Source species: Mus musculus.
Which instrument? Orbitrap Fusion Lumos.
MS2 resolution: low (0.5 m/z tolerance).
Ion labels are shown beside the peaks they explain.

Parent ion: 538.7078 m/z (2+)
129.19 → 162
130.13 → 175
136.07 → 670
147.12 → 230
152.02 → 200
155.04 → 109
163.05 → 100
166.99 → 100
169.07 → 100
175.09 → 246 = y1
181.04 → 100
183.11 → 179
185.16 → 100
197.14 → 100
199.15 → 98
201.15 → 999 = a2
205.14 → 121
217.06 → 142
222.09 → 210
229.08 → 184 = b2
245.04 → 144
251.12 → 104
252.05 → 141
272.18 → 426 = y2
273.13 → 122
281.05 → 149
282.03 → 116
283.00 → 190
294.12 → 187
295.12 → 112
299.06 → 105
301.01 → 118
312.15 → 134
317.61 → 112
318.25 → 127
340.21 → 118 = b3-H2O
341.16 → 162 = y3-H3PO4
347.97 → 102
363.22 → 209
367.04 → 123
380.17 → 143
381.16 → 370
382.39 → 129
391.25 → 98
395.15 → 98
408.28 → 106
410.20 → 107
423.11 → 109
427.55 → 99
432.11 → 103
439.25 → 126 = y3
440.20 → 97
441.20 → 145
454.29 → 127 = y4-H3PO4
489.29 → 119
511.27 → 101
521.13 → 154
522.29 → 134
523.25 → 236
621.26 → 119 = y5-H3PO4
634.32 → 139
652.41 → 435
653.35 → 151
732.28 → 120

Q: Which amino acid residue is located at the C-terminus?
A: Arginine, written R.

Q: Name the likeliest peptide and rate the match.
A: DLES[Phospho]LS[Phospho]PR, probability 99%

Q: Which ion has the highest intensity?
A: That's a2 at m/z 201.15, in other words the first 2 residues (DL), charge 1+, minus CO.